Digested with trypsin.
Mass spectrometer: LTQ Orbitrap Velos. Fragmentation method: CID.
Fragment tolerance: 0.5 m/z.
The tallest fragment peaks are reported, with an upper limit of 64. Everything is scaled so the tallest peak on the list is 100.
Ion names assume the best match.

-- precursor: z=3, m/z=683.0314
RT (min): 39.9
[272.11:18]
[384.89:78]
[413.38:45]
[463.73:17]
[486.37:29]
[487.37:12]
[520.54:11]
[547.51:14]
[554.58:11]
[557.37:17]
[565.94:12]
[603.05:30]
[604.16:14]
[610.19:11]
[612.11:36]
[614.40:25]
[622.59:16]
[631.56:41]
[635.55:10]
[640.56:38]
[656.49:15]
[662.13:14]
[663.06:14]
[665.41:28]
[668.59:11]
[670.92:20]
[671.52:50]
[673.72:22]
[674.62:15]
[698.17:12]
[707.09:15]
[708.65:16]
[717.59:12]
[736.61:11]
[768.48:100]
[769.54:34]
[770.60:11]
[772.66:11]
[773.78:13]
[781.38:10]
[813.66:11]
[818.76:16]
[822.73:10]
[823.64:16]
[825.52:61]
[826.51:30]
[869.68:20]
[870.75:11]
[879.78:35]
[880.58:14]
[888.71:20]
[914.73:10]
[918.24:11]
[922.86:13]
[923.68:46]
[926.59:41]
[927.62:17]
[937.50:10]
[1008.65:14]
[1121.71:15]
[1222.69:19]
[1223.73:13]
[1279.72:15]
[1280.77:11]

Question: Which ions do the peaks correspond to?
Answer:
* 272.11 = y2
* 486.37 = y4
* 557.37 = y5
* 614.40 = y6
* 671.52 = y7
* 768.48 = y8
* 384.89 = y8++
* 825.52 = y9
* 413.38 = y9++
* 926.59 = y10
* 463.73 = y10++
* 520.54 = y11++
* 656.49 = y14++
* 707.09 = y15++
* 1008.65 = b9
* 1121.71 = b10
* 1222.69 = b11
* 612.11 = b11++
* 1279.72 = b12
* 640.56 = b12++
* 717.59 = b14++
* 781.38 = b16++
* 888.71 = b18++
* 869.68 = y18-H2O++
* 603.05 = b11-H2O++
* 631.56 = b12-H2O++
* 772.66 = b16-H2O++
* 487.37 = y4 M+1
* 769.54 = y8 M+1
* 826.51 = y9 M+1
* 927.62 = y10 M+1
* 1223.73 = b11 M+1
* 1280.77 = b12 M+1

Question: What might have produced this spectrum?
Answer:
  YKITETGSQLTGPGGATIPR - 99%

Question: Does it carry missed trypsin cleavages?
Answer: The chain stayed uncut after K2, which makes 1.